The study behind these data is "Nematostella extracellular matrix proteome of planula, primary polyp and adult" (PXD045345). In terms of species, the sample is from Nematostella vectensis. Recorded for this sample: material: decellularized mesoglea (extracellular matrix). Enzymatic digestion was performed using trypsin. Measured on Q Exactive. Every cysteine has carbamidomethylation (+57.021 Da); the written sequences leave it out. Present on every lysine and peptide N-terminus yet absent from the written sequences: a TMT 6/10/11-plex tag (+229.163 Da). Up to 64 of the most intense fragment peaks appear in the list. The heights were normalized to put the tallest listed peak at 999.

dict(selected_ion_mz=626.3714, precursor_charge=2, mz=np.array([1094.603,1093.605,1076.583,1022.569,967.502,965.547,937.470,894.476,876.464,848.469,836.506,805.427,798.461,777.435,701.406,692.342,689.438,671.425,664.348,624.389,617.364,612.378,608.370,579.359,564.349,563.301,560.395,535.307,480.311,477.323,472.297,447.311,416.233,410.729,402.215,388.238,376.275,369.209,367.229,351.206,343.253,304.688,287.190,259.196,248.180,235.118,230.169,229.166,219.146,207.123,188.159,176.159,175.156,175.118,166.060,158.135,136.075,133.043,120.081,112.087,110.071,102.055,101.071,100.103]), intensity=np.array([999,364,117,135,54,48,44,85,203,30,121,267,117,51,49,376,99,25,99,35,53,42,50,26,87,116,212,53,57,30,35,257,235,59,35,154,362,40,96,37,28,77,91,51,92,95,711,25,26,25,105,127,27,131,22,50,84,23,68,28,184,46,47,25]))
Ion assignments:
376.275 y1
447.311 y2
560.395 y3
689.438 y4
836.506 y5
965.547 y6
287.190 b1
416.233 b2
563.301 b3
692.342 b4
805.427 b5
876.464 b6
671.425 y4-H2O
259.196 a1
388.238 a2
535.307 a3
664.348 a4
777.435 a5
848.469 a6
617.364 precursor-H2O++
102.055 immonium E
120.081 immonium F
230.169 tag ion
Top candidate: GEFELAK - firm, 99%
Molecular formula: C52[13C]8H96N10[15N]2O16
Theoretical neutral mass: 1250.7276 Da
Precursor mass error: +0.5 ppm
Matched intensity: 49%
Cleavages seen: 6 of 6
Species: Nematostella vectensis